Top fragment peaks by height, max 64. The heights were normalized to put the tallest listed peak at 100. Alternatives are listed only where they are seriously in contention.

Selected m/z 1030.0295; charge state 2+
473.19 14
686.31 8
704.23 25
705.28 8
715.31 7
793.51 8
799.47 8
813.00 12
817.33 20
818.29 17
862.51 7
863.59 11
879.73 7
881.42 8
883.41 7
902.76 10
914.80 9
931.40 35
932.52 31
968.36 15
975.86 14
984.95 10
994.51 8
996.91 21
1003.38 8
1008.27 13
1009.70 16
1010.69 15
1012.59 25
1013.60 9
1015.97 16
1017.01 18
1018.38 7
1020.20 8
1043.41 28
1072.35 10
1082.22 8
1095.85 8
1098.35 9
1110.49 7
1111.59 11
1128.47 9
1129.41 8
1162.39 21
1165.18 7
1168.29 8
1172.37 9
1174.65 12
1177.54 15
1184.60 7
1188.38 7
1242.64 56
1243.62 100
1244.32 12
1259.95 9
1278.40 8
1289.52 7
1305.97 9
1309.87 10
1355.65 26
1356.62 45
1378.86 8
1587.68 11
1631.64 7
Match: DGDSVMVLPTIPEEEAK(tmt) (0.90)
Calculated monoisotopic mass: 2058.0394 Da
Share of listed intensity explained: 21%
Taxon: Homo sapiens
Precursor neutral mass: 2058.044 Da
Order not fixed by the main ion series: D1-V5, M6-V7, P9-I11, P12-K17
Peaks accounted for:
686.31	b7-18
704.23	b7
793.51	y12^2+
817.33	b8
931.40	y6
1110.49	b11-18
1128.47	b11
1129.41	b11 M+1
1242.64	y9
1355.65	y10

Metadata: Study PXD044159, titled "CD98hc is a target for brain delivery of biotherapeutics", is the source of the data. Biological source: Homo sapiens. Proteolysis: trypsin. Spectra were acquired by CID fragmentation; the instrument was Orbitrap Fusion. Low-resolution MS/MS; allow 0.5 m/z on fragment masses.